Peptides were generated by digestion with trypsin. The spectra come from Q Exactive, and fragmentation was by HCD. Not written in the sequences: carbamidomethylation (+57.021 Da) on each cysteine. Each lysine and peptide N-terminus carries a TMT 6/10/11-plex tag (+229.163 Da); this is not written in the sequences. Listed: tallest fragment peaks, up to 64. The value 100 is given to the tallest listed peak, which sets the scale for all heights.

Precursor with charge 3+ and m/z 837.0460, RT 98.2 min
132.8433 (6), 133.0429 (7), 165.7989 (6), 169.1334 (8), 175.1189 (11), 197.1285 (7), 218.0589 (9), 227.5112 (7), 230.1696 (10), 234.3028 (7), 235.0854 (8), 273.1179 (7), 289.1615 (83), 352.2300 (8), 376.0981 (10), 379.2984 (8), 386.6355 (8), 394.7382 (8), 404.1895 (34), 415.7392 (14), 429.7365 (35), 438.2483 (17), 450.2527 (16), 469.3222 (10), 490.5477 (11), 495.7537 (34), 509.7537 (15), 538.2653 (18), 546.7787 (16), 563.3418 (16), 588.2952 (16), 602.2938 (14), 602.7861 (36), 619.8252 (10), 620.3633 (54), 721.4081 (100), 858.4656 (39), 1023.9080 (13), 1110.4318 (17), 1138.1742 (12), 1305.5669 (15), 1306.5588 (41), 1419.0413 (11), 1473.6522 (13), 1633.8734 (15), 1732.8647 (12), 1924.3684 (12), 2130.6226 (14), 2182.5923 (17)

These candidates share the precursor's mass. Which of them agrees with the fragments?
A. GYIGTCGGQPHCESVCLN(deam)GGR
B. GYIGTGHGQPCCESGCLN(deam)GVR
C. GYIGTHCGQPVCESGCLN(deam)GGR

The answer is C. How many b and y ions match? 7 for A, 5 for B and 14 for C.

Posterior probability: 0.98
Fragment annotation: 175.1189: y1+ +R, 289.1615: y3+ +GG, 404.1895: y4+ +N(deam), 1110.4318: y10+, 1306.5588: y12+ +PV, 450.2527: b2+ +GY, 563.3418: b3+ +I, 620.3633: b4+ +G, 721.4081: b5+ +T, 858.4656: b6+ +H, 429.7365: b6++, 509.7537: b7++ +C, 538.2653: b8++ +G, 602.2938: b9++ +Q, 169.1334: int(PV-CO), 197.1285: int(PV), 218.0589: int(CG), 133.0429: C(cam) immonium, 230.1696: cleaved tag